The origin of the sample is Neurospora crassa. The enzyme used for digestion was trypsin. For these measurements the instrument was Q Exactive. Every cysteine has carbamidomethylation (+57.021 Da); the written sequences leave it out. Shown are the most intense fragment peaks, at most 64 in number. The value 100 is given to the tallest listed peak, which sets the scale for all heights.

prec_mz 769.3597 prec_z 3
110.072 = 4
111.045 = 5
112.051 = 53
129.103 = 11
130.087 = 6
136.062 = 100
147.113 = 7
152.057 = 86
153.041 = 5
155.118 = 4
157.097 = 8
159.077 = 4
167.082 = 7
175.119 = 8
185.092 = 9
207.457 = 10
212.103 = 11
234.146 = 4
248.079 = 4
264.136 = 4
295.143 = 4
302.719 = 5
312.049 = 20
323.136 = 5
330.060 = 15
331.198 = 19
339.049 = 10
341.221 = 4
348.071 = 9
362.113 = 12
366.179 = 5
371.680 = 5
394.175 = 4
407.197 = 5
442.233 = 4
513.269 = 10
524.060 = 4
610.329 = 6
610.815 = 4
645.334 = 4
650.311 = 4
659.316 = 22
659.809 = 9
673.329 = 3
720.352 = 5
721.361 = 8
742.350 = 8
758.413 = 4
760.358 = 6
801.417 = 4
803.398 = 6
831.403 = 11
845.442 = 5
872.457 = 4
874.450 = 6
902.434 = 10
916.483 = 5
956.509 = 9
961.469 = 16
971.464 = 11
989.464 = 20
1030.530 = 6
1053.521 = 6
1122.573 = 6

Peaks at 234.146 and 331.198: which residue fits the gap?
Between the peaks lies a gap of 97.052, matching proline (P), for which the residue mass is 97.053.

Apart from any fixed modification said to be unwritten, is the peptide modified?
Yes. Modification(s): phosphorylation on S14.

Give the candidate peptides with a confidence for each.
- ARAESSASAASPPS[+79.9663]PTVAQEPSK [98%]

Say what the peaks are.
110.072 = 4 [?]
111.045 = 5 [?]
112.051 = 53 [?]
129.103 = 11 [y1-H2O]
130.087 = 6 [y1-NH3]
136.062 = 100 [?]
147.113 = 7 [y1]
152.057 = 86 [?]
153.041 = 5 [?]
155.118 = 4 [?]
157.097 = 8 [y3-H2O^2+]
159.077 = 4 [?]
167.082 = 7 [?]
175.119 = 8 [?]
185.092 = 9 [?]
207.457 = 10 [?]
212.103 = 11 [?]
234.146 = 4 [y2]
248.079 = 4 [?]
264.136 = 4 [?]
295.143 = 4 [?]
302.719 = 5 [?]
312.049 = 20 [?]
323.136 = 5 [?]
330.060 = 15 [?]
331.198 = 19 [y3]
339.049 = 10 [?]
341.221 = 4 [?]
348.071 = 9 [?]
362.113 = 12 [internal PPS[+79.9663]]
366.179 = 5 [?]
371.680 = 5 [b8-H2O^2+]
394.175 = 4 [?]
407.197 = 5 [b9-H2O^2+]
442.233 = 4 [y4-H2O]
513.269 = 10 [y10-H3PO4^2+]
524.060 = 4 [?]
610.329 = 6 [y12-H3PO4^2+]
610.815 = 4 [?]
645.334 = 4 [a7]
650.311 = 4 [y12-H2O^2+]
659.316 = 22 [y12^2+]
659.809 = 9 [?]
673.329 = 3 [b7]
720.352 = 5 [?]
721.361 = 8 [?]
742.350 = 8 [b8-H2O]
758.413 = 4 [y7]
760.358 = 6 [b8]
801.417 = 4 [?]
803.398 = 6 [a9]
831.403 = 11 [b9]
845.442 = 5 [?]
872.457 = 4 [?]
874.450 = 6 [?]
902.434 = 10 [b10]
916.483 = 5 [?]
956.509 = 9 [y9]
961.469 = 16 [a11]
971.464 = 11 [b11-H2O]
989.464 = 20 [b11]
1030.530 = 6 [?]
1053.521 = 6 [?]
1122.573 = 6 [y11-H3PO4]

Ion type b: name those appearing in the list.
b7, b8, b9, b10 and b11.